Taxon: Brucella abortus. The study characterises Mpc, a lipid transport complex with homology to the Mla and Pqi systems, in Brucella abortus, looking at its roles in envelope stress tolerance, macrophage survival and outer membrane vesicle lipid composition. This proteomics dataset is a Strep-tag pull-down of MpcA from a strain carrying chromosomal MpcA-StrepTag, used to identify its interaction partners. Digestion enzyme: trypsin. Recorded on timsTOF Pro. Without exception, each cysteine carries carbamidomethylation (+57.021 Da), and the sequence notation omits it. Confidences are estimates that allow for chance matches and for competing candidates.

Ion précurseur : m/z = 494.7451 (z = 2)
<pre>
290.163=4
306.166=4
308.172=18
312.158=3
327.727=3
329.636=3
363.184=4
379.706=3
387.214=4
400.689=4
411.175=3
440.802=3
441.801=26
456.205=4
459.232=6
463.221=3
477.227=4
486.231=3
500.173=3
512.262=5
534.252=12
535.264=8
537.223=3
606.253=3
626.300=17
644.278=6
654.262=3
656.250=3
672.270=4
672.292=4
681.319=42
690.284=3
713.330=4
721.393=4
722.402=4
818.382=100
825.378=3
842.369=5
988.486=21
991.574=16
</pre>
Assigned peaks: 818.382 (y7), 681.319 (y6), 988.486 (parent), 308.172 (b3), 626.300 (b6), 534.252 (y5), 459.232 (y8(2+)), 512.262 (b5), 842.369 (b8), 713.330 (b7), 400.689 (y7-H2O(2+)), 290.163 (b3-H2O), 363.184 (y3), 477.227 (y4), 486.231 (parent-NH3(2+))
Possible identities:
1. AVHFGNSEK	high, 99%
Modifications: none
Chemical formula: C43H65N13O14
Precursor error: -1.8 ppm
Explained intensity: 66%
Taxon: Brucella abortus
Residues the ladder does not order: none